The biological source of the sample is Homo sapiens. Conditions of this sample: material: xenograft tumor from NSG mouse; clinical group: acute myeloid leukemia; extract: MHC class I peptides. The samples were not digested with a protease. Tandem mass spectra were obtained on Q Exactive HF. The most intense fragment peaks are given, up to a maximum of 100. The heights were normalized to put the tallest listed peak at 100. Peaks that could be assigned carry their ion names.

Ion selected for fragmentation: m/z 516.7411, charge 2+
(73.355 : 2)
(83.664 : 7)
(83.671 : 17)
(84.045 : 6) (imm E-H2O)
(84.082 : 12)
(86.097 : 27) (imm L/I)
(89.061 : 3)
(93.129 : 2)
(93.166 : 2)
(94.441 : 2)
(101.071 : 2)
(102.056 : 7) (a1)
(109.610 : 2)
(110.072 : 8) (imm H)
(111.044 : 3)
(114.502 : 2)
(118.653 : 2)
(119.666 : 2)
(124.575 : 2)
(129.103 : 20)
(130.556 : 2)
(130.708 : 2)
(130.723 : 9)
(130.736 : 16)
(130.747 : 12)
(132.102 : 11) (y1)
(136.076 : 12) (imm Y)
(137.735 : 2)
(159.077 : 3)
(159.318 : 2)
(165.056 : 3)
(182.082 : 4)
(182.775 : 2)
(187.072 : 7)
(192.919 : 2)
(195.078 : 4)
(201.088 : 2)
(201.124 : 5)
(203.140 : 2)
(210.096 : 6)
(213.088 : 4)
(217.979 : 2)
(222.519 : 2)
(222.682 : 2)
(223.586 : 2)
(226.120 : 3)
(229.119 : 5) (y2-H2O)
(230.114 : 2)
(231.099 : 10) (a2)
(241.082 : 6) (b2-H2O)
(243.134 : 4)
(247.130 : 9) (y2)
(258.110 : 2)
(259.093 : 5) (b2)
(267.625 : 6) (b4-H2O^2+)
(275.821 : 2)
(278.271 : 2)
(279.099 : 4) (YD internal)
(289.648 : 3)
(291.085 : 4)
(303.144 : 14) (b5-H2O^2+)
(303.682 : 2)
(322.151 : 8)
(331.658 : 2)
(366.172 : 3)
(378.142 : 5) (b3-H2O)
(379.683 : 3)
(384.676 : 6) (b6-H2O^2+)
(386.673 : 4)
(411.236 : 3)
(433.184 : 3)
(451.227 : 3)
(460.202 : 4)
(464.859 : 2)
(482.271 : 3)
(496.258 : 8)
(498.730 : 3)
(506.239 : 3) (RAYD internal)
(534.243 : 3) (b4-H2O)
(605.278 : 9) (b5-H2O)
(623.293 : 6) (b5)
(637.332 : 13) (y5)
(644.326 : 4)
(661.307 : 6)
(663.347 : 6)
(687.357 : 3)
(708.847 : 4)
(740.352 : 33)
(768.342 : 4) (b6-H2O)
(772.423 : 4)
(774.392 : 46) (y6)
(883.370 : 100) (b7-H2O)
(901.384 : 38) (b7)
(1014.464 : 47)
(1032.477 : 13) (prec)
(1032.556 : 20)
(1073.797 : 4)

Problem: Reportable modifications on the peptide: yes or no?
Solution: No.

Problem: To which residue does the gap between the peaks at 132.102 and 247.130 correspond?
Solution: The gap is 115.028, which matches aspartate (D), residue mass 115.027.

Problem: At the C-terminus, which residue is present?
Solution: L/I, leucine or isoleucine.

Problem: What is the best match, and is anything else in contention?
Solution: EEHRAYDL - 95%

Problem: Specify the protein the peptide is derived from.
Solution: DNA-binding protein Ikaros (IKZF1, Q13422), residues 430 to 437.

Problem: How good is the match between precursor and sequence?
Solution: The calculated m/z comes out at 516.7409, for an error of +0.4 ppm.